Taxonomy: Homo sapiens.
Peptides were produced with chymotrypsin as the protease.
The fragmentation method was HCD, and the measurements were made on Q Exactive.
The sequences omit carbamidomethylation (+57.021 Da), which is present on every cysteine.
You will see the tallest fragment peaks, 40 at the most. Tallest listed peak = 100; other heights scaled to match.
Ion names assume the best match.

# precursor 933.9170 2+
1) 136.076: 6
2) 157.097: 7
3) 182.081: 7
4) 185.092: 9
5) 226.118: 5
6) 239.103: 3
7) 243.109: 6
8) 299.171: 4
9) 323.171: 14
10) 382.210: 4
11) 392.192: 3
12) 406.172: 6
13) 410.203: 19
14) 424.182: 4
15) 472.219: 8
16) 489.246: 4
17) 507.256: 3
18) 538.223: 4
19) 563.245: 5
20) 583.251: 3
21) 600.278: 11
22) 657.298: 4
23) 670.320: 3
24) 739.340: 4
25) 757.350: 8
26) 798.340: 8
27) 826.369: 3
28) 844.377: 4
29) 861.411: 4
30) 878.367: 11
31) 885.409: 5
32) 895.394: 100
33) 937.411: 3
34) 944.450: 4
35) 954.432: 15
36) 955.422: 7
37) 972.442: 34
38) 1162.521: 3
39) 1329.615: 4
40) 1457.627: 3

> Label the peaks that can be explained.
182.08: y1; 239.10: y2; 424.18: y4; 538.22: y5; 798.34: y7; 895.39: y8; 1457.63: y13; 185.09: b2; 410.20: b4; 507.26: b5; 757.35: b7; 844.38: b8; 972.44: b9; 1329.62: b12; 406.17: y4-H2O; 878.37: y8-NH3; 392.19: b4-H2O; 489.25: b5-H2O; 739.34: b7-H2O; 826.37: b8-H2O; 954.43: b9-H2O; 955.42: b9-NH3; 157.10: a2; 382.21: a4; 944.45: a9; 226.12: int(PQ); 243.11: int(NQ); 323.17: int(PPQ); 472.22: int(PPYN); 563.25: int(PSYSQ); 600.28: int(PPYNQ); 657.30: int(PPYNQG); 670.32: int(PPQPSY); 136.08: Imm-Y

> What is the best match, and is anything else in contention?
1. SPPQPSYSQPPYNQGGY (99%)

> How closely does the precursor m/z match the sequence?
The calculated m/z is 933.9183, so the error is -1.4 ppm.